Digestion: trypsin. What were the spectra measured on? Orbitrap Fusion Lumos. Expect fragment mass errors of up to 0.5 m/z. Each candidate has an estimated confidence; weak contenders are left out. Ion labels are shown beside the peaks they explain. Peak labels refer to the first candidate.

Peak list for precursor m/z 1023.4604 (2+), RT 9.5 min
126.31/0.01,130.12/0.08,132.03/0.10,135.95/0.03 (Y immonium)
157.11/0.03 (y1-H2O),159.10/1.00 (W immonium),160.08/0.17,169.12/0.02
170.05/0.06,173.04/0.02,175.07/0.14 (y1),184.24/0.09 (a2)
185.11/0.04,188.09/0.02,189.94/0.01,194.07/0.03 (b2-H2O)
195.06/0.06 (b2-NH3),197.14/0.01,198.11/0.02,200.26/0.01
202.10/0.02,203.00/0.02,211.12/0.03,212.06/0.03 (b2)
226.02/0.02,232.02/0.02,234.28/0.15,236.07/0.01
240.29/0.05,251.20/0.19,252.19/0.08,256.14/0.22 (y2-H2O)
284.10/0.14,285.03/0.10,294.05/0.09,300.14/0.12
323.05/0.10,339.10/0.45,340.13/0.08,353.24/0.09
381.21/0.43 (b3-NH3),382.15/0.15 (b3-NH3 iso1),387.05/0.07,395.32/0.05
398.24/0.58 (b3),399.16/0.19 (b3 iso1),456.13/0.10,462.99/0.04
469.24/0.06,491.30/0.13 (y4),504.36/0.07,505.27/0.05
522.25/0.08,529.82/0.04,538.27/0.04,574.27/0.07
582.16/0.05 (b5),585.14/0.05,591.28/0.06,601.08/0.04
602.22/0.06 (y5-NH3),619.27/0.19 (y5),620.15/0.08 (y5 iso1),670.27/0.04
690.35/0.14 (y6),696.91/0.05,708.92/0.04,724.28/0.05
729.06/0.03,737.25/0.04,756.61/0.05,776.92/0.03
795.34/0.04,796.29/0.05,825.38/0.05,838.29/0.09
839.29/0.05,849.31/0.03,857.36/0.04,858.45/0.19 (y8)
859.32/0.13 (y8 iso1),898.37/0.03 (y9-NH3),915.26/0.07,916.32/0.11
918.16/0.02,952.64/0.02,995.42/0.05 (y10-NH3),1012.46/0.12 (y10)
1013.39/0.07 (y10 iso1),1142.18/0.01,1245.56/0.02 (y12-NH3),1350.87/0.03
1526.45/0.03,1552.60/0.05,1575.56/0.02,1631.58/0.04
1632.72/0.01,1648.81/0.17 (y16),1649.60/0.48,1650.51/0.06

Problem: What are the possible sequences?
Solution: NPWPSDSSYPGPAAQGC(cam)VR
Match confidence: 99%
Alternative assignments: none in contention